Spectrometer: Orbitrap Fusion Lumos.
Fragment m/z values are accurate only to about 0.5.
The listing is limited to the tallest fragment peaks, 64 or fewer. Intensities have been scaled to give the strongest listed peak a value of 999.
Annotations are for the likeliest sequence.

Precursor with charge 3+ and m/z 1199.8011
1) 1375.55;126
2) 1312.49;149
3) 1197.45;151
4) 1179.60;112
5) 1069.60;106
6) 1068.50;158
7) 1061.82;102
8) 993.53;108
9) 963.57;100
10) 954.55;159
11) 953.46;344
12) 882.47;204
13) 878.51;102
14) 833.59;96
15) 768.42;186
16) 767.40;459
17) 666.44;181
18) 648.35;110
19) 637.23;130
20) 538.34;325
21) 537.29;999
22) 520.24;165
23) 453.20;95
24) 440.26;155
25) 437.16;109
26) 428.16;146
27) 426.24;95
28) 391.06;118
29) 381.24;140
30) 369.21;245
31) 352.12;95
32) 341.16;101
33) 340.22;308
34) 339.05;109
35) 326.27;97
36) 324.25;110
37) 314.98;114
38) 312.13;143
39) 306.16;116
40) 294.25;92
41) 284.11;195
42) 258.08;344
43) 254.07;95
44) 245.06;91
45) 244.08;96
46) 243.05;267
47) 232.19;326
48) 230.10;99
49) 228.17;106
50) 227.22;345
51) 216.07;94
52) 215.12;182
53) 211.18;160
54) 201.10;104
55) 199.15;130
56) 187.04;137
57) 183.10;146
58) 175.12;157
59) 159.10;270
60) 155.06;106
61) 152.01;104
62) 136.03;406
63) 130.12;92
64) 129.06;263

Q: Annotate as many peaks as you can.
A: [(175.12, "y(1)"), (232.19, "y(2)"), (369.21, "y(3)"), (440.26, "y(4)"), (537.29, "y(5)"), (666.44, "y(6)"), (767.40, "y(7)"), (882.47, "y(8)"), (953.46, "y(9)"), (1068.50, "y(10)"), (1312.49, "y(12)"), (878.51, "y(16) 2+"), (129.06, "b(2)"), (258.08, "b(3)"), (428.16, "b(5)"), (215.12, "y(2)-NH3"), (520.24, "y(5)-NH3"), (648.35, "y(6)-H2O"), (230.10, "a(3)"), (993.53, "b(10) or y(18) 2+"), (1197.45, "y(11) or y(22)-H3PO4 2+"), (159.10, "immonium W"), (538.34, "y(5) isotope"), (768.42, "y(7) isotope"), (954.55, "y(9) isotope"), (1069.60, "y(10) isotope")]

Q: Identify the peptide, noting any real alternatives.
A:
  GAELGPEPLELS(ph)DS(ph)GDDAGWEDEDADTEPAHGR [very high, 99%]

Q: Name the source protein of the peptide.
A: Protein arginine N-methyltransferase 3 (Prmt3, Q922H1), residues 11 to 43.

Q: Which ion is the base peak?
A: The peak at m/z 537.29 comes from y(5), that is, the last 5 residues (PAHGR), charge 1+.

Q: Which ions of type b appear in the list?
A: b2, b3 and b5.